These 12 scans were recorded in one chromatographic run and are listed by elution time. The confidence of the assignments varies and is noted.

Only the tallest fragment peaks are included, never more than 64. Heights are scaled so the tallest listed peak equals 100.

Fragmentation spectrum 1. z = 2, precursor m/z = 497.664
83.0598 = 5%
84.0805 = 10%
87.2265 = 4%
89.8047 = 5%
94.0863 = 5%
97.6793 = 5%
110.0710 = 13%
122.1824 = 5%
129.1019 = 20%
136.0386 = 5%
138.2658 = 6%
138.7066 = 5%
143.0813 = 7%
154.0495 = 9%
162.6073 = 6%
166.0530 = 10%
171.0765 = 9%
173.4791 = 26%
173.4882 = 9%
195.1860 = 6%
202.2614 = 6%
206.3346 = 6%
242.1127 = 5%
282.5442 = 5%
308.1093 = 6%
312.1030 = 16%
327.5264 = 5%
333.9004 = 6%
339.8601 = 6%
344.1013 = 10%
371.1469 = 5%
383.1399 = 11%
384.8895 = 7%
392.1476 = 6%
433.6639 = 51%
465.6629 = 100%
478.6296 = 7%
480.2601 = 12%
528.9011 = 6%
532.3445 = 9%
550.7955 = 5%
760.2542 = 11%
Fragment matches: no ion series assigned
Top candidate: unidentified
Observed mass: 993.313 Da

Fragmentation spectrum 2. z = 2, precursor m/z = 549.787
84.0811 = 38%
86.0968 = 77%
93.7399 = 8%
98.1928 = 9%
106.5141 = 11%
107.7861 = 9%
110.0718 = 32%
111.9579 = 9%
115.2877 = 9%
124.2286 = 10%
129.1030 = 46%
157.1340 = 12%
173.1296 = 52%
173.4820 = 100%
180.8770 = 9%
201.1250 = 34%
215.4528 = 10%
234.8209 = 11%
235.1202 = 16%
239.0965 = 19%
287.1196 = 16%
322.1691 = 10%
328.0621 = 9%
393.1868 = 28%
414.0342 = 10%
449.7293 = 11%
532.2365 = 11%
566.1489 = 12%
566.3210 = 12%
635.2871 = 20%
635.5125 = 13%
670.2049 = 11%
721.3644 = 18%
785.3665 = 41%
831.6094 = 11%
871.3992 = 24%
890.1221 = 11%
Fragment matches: no ion series assigned
Top candidate: not identified
Observed mass: 1097.559 Da

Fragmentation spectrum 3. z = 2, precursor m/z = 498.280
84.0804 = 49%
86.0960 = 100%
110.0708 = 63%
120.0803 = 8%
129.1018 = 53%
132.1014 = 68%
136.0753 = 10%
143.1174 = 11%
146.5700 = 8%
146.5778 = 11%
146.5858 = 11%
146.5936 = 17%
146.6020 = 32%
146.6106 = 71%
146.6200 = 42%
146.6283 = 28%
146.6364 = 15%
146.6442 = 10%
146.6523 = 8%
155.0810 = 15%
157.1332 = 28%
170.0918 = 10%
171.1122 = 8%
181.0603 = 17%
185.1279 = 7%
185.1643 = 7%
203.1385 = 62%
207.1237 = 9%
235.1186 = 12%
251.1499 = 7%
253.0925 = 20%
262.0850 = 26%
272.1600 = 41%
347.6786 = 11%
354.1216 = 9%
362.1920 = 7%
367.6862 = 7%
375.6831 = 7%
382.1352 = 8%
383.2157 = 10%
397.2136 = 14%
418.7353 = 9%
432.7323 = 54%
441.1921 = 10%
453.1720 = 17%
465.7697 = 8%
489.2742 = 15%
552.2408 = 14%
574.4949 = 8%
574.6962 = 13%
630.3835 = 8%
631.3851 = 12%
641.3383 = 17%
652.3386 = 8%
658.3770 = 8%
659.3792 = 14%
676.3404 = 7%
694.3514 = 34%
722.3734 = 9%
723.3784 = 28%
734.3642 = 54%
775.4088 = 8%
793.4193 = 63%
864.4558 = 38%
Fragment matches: 84.0804: imm K-NH3 | 86.0960: imm L/I | 110.0708: imm H | 132.1014: y1 | 185.1279: y2-H2O | 203.1385: y2 | 347.6786: b6 2+ | 382.1352: internal HDE | 397.2136: b7 2+ | 432.7323: b8 2+ | 453.1720: internal HDEA | 489.2742: precursor-H2O 2+ | 676.3404: b6-H2O | 694.3514: b6 | 775.4088: b7-H2O | 793.4193: b7 | 864.4558: b8
Top candidate: KLHDEAVAI (55%)
Observed mass: 994.545 Da

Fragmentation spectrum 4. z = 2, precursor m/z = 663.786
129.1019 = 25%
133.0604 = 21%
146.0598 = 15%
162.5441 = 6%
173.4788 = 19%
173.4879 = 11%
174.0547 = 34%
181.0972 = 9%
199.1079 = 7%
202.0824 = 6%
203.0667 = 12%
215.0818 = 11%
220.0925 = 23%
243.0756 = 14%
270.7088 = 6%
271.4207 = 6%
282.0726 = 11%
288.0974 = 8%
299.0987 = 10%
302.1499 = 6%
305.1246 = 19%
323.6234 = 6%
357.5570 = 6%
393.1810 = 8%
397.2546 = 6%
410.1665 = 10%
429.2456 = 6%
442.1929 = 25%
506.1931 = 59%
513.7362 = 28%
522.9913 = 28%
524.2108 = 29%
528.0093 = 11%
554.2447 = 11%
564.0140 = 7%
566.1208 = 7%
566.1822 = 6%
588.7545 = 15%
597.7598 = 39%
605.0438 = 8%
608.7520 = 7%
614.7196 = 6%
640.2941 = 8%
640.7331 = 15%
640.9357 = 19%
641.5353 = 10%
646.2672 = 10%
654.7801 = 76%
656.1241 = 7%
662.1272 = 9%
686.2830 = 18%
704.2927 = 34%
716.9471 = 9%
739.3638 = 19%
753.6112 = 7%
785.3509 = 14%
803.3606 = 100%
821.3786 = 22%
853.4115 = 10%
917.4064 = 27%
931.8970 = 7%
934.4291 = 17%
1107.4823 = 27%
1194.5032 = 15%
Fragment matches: no ion series assigned
Top candidate: not identified
Observed mass: 1325.557 Da

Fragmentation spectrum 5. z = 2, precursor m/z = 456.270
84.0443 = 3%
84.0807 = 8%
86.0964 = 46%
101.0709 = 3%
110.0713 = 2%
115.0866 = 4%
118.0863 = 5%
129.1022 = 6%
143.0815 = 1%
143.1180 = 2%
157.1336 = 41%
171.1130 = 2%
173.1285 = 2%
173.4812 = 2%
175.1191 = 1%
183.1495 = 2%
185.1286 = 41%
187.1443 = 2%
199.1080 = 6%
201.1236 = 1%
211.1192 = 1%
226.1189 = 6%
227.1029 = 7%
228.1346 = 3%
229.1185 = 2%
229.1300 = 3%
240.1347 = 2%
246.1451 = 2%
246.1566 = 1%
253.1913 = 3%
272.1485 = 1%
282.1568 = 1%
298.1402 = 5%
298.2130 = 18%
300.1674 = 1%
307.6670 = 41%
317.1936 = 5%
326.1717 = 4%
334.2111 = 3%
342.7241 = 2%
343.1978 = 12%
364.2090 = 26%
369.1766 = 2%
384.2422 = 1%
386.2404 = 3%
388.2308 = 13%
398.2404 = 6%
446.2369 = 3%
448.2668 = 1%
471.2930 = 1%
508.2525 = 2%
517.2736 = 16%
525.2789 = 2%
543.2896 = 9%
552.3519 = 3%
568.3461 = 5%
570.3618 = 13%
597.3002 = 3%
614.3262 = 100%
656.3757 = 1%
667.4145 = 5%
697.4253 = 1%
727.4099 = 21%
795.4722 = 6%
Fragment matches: 84.0443: imm E-H2O | 86.0964: imm L/I | 115.0866: internal AA-CO | 143.0815: internal AA | 157.1336: a2 | 185.1286: b2 | 199.1080: internal PE-CO | 227.1029: internal PE | 229.1300: y2-NH3 | 246.1566: y2 | 298.1402: internal PEA | 298.2130: b3 | 300.1674: y3-NH3 | 307.6670: y6 2+ | 317.1936: y3 | 364.2090: y7 2+ | 369.1766: internal PEAA | 388.2308: y4 | 517.2736: y5 | 525.2789: internal PEAAR | 597.3002: y6-NH3 | 614.3262: y6 | 727.4099: y7
Top candidate: AILPEAARA (95%)
Monoisotopic mass: 910.5236 Da
Explained intensity: 74%
Observed mass: 910.525 Da

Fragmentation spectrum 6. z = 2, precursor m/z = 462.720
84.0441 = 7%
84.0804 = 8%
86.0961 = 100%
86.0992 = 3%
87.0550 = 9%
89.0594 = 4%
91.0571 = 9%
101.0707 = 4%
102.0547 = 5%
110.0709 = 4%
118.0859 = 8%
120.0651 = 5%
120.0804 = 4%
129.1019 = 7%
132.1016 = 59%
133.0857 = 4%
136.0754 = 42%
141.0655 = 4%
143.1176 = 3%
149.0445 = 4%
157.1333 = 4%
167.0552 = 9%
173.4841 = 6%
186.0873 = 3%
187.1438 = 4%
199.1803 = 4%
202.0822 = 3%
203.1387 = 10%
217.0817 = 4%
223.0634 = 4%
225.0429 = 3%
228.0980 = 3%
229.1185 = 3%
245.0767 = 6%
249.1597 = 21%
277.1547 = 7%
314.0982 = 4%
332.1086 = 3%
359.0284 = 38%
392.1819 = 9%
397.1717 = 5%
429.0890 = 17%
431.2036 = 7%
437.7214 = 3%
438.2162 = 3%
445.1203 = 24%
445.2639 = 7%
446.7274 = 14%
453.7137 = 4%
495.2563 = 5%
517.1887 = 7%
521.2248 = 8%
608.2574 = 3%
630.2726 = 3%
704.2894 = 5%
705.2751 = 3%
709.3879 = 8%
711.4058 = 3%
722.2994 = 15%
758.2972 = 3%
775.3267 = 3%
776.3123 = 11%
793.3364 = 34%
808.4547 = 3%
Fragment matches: 84.0441: imm E-H2O | 86.0961: imm L/I | 87.0550: imm N | 102.0547: imm E | 132.1016: y1 | 136.0754: imm Y | 186.0873: internal NA | 202.0822: internal SN | 203.1387: y2 | 217.0817: internal ES | 229.1185: internal LD | 245.0767: internal DE | 249.1597: a2 | 277.1547: b2 | 314.0982: internal DES-H2O | 332.1086: internal DES | 392.1819: b3 | 453.7137: precursor-H2O 2+ | 521.2248: b4 | 608.2574: b5 | 630.2726: y6-H2O | 704.2894: b6-H2O | 705.2751: b6-NH3 | 722.2994: b6 | 775.3267: b7-H2O | 776.3123: b7-NH3 | 793.3364: b7
Top candidate: YLDESNAL (95%)
Monoisotopic mass: 923.4236 Da
Explained intensity: 60%
Observed mass: 923.425 Da

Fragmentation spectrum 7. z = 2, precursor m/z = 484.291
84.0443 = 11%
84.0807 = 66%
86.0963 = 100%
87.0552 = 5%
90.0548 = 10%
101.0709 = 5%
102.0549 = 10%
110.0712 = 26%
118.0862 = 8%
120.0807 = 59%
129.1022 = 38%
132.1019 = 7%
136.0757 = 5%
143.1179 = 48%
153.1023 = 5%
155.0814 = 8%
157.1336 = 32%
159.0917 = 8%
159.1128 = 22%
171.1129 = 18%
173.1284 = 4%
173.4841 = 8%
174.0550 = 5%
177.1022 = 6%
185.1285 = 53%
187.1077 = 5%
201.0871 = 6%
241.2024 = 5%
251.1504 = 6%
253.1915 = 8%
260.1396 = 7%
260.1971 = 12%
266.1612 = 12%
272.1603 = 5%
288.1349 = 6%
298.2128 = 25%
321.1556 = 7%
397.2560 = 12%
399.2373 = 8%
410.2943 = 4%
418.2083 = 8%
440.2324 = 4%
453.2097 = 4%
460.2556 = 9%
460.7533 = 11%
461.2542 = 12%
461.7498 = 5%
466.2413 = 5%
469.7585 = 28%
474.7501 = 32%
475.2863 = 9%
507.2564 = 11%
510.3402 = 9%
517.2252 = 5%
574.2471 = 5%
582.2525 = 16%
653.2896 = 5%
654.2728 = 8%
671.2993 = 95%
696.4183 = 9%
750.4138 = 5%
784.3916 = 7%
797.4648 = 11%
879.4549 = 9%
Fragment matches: 84.0807: imm K-NH3 | 86.0963: imm L/I | 110.0712: imm H | 132.1019: y1 | 143.1179: a2 | 153.1023: b2-H2O | 159.0917: imm W | 171.1129: b2 | 260.1971: y2 | 272.1603: b3 | 397.2560: y3 | 399.2373: y6 2+ | 440.2324: b4-H2O | 475.2863: precursor-H2O 2+ | 510.3402: y4 | 696.4183: y5 | 797.4648: y6
Top candidate: GLTWIHKL (95%)
Monoisotopic mass: 966.5651 Da
Explained intensity: 35%
Observed mass: 966.567 Da

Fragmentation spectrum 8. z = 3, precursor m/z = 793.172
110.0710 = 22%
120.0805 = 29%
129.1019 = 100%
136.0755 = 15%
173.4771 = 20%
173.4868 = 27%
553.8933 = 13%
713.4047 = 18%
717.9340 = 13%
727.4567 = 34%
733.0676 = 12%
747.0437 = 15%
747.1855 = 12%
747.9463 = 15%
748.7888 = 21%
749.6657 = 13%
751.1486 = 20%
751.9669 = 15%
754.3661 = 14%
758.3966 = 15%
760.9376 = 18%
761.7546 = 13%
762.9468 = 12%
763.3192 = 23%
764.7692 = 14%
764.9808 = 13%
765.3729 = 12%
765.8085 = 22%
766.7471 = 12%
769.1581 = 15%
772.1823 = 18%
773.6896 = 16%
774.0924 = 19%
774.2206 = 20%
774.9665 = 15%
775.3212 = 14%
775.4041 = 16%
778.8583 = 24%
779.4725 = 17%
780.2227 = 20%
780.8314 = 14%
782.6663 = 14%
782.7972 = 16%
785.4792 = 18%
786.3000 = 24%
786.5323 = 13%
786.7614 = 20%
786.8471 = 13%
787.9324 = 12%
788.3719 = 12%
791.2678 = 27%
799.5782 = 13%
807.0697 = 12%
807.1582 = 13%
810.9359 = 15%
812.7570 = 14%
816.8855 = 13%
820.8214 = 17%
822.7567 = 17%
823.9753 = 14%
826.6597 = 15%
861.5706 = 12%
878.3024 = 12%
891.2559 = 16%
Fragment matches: no ion series assigned
Top candidate: not identified
Observed mass: 2376.494 Da

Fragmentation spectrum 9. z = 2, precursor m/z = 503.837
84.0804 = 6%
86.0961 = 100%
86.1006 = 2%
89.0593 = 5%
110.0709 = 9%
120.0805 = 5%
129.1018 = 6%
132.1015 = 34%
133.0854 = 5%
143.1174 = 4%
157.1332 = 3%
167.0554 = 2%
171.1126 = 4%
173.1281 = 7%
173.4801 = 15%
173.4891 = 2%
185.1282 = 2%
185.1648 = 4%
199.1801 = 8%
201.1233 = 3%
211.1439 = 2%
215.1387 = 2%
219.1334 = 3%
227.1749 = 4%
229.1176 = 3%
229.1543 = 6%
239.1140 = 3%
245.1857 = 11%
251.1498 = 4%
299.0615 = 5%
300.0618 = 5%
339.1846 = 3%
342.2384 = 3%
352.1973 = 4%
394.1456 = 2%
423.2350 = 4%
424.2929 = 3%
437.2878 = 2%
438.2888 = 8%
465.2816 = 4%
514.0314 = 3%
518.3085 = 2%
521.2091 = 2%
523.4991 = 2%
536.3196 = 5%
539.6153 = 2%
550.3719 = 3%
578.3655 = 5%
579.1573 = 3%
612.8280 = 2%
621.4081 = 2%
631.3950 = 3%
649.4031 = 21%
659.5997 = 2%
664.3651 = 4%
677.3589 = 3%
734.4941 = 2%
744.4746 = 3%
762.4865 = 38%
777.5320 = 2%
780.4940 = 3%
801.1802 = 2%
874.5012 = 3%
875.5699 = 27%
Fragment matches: 86.0961: imm L/I | 110.0709: imm H | 132.1015: y1 | 157.1332: internal LA-CO | 185.1282: internal LA | 199.1801: a2 | 215.1387: internal LT | 227.1749: b2 | 239.1140: internal TH | 245.1857: y2 | 251.1498: internal HL | 352.1973: internal LTH | 423.2350: internal THLA | 437.2878: a4 | 438.2888: b8 2+ | 465.2816: b4 | 550.3719: a5 | 578.3655: b5 | 621.4081: a6 | 631.3950: b6-H2O | 649.4031: b6 | 734.4941: a7 | 744.4746: b7-H2O | 762.4865: b7 | 780.4940: y7 | 875.5699: b8
Top candidate: LLTHLALLL (95%)
Monoisotopic mass: 1005.6587 Da
Explained intensity: 69%
Observed mass: 1005.659 Da

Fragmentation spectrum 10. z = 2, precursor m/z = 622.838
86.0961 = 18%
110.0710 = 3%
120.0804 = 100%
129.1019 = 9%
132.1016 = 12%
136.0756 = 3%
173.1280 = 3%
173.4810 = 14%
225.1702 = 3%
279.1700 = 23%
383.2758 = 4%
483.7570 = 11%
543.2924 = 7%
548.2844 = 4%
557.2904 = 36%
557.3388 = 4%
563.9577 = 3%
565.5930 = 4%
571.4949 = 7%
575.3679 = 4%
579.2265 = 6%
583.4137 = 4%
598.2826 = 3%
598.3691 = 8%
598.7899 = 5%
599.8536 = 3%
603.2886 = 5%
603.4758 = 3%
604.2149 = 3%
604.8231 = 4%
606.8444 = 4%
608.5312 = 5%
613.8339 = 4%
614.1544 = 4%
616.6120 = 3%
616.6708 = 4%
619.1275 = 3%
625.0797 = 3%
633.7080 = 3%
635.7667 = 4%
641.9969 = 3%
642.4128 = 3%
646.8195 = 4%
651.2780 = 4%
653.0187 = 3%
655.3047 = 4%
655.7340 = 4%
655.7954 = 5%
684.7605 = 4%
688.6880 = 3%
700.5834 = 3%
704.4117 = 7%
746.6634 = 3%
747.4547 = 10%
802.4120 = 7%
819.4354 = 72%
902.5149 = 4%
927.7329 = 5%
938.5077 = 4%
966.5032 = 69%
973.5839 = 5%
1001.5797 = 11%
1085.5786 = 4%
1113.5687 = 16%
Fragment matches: 86.0961: imm L/I | 120.0804: imm F | 132.1016: y1 | 279.1700: y2 | 383.2758: b3 | 483.7570: b8 2+ | 548.2844: b9-H2O 2+ | 557.2904: b9 2+ | 557.3388: b5 | 613.8339: precursor-H2O 2+ | 704.4117: b6 | 802.4120: b7-NH3 | 819.4354: b7 | 938.5077: a8 | 966.5032: b8 | 1085.5786: a9 | 1113.5687: b9
Top candidate: RLLSSFDFFL (95%)
Monoisotopic mass: 1243.6601 Da
Explained intensity: 64%
Observed mass: 1243.661 Da

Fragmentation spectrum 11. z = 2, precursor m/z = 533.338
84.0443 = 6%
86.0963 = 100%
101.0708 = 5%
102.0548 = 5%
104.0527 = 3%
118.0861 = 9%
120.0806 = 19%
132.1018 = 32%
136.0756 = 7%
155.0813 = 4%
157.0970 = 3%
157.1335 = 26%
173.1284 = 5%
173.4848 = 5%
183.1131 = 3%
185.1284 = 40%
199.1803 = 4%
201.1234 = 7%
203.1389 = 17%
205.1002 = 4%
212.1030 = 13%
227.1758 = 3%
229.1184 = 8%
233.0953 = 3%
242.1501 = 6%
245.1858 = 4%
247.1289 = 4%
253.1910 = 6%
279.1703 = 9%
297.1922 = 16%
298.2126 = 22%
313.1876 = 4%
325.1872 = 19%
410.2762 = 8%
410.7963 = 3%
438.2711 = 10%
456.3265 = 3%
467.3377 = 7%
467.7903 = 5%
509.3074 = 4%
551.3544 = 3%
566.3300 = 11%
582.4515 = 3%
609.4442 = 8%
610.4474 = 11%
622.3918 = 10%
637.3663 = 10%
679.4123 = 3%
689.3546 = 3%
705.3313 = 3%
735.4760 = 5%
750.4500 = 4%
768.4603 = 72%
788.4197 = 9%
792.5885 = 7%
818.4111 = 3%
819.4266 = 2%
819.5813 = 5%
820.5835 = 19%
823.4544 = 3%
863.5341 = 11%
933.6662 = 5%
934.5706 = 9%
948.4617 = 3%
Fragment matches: no ion series assigned
Top candidate: no peptide assigned
Observed mass: 1064.661 Da

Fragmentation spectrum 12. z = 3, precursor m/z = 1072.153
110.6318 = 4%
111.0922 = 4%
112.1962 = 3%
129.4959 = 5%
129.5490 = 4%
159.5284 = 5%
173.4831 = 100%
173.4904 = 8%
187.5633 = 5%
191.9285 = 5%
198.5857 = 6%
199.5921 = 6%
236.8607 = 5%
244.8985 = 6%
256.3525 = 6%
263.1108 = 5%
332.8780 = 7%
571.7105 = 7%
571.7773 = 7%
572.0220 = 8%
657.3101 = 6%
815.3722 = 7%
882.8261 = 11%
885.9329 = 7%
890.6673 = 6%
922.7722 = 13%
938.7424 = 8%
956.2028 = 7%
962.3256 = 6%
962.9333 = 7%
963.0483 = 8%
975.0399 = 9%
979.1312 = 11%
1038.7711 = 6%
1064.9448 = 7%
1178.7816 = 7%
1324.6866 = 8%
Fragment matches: no ion series assigned
Top candidate: unidentified
Observed mass: 3213.437 Da

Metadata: The biological material was derived from Homo sapiens. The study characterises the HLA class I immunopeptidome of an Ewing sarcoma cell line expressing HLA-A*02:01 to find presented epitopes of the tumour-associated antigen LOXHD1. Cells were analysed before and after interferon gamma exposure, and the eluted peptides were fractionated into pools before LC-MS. Protease digestion: not performed. How were the spectra acquired? On Orbitrap Fusion, using HCD.